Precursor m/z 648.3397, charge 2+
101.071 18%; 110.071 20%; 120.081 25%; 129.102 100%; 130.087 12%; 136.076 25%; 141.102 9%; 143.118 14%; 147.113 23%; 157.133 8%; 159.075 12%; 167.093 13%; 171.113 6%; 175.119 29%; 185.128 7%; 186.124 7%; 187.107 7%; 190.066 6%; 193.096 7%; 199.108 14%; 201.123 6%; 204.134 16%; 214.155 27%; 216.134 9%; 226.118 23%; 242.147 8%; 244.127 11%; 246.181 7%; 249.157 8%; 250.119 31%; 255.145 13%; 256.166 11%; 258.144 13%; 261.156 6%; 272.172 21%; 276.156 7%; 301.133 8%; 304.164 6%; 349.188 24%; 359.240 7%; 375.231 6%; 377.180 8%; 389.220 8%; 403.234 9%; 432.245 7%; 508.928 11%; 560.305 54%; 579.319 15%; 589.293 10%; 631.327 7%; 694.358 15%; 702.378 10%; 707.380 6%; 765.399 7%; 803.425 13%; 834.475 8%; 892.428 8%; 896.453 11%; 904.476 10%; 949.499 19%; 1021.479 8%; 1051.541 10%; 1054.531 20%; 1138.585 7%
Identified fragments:
  175.12 y1
  214.16 a2
  1054.53 y10
  110.07 imm. H
  949.50 y9-H2O
  101.07 a1
  896.45 y8
  589.29 y5
  702.38 y6
  242.15 b2
  359.24 y3
  707.38 b7
Top candidate: [Carbamidomethyl]-ALSAGHIDDALR [moderate, 65%] / other [very low, 35%]
Neutral mass: 1294.665 Da

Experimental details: The sample was prepared from Equus caballus. Sample conditions: material: embryo (conceptus). The enzyme used for digestion was trypsin. Instrument: Q Exactive HF, HCD.